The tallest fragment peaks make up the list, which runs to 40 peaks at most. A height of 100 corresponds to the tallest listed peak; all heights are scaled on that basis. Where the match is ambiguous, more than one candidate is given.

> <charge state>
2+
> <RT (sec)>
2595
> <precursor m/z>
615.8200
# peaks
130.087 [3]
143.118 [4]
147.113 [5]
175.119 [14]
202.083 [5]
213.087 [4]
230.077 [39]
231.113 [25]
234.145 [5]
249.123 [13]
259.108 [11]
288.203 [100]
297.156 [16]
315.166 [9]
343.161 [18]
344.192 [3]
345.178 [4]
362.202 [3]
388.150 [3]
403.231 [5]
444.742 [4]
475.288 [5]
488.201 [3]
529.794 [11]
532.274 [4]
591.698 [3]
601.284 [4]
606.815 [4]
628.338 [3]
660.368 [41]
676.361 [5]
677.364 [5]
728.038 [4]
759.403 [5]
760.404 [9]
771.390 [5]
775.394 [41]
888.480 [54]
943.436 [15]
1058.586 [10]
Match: [+57.0215]-DGIIDKEDLR
Confidence in the match: leaning
Other candidates: D[+57.0215]GIIDKEDLR (doubtful)
The site of the modification is ambiguous.
Neutral mass: 1229.625 Da
Interpreted peaks under the best match: 175.119 = y(1); 202.083 = a(2); 230.077 = b(2); 288.203 = y(2); 315.166 = a(3); 343.161 = b(3); 403.231 = y(3); 444.742 = y(7)++; 488.201 = int DKED; 529.794 = y(9)++; 532.274 = y(4); 606.815 = prec-H2O++; 660.368 = y(5); 775.394 = y(6); 888.480 = y(7); 943.436 = b(8); 1058.586 = y(9)

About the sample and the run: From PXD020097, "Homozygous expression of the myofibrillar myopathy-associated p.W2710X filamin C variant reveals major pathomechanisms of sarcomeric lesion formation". Sample species: Mus musculus. Sample conditions: material: soleus muscle fiber sarcoplasm, laser-microdissected; extract: tryptic digest. Protease: trypsin. Which instrument? Q Exactive.